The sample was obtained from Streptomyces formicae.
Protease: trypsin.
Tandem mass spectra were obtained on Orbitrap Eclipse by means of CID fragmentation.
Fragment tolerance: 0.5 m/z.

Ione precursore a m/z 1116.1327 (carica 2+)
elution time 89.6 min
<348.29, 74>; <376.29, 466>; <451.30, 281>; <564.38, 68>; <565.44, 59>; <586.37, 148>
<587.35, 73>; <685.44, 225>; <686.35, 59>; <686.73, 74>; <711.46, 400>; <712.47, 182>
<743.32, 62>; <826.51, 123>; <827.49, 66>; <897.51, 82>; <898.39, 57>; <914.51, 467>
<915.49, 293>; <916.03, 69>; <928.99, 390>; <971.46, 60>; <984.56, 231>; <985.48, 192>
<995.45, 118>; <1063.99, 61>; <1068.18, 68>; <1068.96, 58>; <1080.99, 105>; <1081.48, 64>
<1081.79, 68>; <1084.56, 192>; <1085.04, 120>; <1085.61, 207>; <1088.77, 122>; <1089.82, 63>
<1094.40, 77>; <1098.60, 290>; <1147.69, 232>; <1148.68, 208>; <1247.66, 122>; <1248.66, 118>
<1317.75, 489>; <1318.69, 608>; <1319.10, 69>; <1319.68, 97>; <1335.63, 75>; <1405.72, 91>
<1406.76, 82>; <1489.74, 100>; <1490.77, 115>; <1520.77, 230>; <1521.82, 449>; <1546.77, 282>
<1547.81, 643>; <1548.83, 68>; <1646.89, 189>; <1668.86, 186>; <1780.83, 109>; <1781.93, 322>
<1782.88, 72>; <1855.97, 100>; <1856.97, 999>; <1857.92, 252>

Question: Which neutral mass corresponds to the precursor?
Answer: 2230.251 Da, calculated as (m/z − 1.00728) × 2.

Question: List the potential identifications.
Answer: [TMTpro]-APLVGGDGIYSADFIK[TMTpro] (confident, 99%)

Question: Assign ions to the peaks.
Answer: 451.30 (y1); 564.38 (y2); 711.46 (y3); 826.51 (y4); 897.51 (y5); 984.56 (y6); 1147.69 (y7); 1317.75 (y9); 1489.74 (y11); 1546.77 (y12); 1855.97 (y15); 928.99 (y15(2+)); 376.29 (b1); 586.37 (b3); 685.44 (b4); 914.51 (b7); 971.46 (b8); 1084.56 (b9); 1247.66 (b10); 1405.72 (b12); 1520.77 (b13); 1780.83 (b15); 348.29 (a1); 587.35 (b3 13C); 686.35 (b4 13C); 712.47 (y3 13C); 827.49 (y4 13C); 898.39 (y5 13C); 915.49 (b7 13C); 1148.68 (y7 13C); 1248.66 (b10 13C); 1406.76 (b12 13C); 1490.77 (y11 13C)

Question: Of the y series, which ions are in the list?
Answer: y1, y2, y3, y4, y5, y6, y7, y9, y11, y12 and y15.

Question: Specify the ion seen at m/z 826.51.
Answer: Identity of m/z 826.51: y4 - the last 4 residues (DFIK), charge 1+.